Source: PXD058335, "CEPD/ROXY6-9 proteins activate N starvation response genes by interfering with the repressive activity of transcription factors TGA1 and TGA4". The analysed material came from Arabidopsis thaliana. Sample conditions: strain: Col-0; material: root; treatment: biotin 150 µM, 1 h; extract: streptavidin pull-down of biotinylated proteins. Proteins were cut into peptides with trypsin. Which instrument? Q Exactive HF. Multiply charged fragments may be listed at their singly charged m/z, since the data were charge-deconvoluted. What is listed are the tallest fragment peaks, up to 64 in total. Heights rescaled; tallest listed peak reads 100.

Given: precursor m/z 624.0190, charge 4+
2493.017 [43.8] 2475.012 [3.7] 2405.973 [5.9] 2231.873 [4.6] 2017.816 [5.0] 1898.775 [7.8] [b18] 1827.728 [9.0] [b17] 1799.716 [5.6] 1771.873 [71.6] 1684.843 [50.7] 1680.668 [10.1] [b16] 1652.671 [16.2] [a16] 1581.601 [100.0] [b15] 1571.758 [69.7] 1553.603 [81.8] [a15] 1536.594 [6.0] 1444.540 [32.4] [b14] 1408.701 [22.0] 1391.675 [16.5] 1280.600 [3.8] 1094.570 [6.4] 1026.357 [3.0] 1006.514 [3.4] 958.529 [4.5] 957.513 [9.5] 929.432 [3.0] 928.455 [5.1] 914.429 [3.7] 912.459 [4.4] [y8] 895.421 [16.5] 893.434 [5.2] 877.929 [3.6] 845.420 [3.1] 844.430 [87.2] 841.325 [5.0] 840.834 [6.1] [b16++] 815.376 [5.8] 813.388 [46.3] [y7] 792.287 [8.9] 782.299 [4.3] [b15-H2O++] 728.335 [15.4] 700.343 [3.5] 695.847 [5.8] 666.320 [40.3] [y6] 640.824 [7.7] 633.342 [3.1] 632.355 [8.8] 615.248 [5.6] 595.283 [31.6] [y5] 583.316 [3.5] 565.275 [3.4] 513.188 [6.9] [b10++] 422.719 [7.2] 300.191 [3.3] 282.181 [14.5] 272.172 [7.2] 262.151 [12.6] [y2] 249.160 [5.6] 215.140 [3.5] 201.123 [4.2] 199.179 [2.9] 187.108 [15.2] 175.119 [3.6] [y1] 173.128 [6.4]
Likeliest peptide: SGGGIHEFSDSQFGHVFAFGESR, carrying a calcium ion in place of two protons (+37.947 Da) at an undetermined site, weak, 40%